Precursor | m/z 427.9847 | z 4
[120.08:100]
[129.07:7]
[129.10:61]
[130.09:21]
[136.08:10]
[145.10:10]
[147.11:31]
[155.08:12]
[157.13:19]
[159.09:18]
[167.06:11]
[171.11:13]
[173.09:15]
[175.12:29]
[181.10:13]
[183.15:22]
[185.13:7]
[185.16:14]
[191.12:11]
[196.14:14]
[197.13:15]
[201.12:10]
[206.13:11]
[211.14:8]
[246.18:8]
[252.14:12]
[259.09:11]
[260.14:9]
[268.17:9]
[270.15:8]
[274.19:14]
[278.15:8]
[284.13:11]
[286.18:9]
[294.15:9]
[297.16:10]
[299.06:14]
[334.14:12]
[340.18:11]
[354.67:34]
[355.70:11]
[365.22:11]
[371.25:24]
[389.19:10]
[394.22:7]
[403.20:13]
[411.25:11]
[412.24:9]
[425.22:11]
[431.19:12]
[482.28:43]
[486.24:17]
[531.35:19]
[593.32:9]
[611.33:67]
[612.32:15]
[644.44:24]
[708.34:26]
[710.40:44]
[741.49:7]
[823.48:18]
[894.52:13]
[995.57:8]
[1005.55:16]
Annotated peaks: y5 = 611.33, y6 = 710.40, y4 = 482.28, y1 = 175.12, y7 = 823.48, y2 = 274.19, y8 = 894.52, internal PTA-H2O = 252.14, y6++ = 355.70, y3++ = 206.13, y3 = 411.25, y5-H2O++ = 297.16, b3 = 389.19, b2 = 260.14, internal TAL-H2O = 268.17, y7++ = 412.24, y5-H2O = 593.32, internal TAL = 286.18, y9 = 995.57, internal PTA = 270.15, y3-NH3 = 394.22
Proposed peptide: MKEEVPTALVEAHVR
Probability correct: 99%
Elemental formula: C74H125N21O23S
Intensity explained: 32%
Bonds covered: 11 of 14
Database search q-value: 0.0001
Organism: Homo sapiens

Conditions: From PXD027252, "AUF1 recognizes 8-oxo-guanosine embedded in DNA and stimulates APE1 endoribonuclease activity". Material from Homo sapiens was analysed. The sample: treatment: bait: dsDNA with 8-oxo-riboG. The digestion used trypsin. Data were collected with HCD fragmentation on Q Exactive.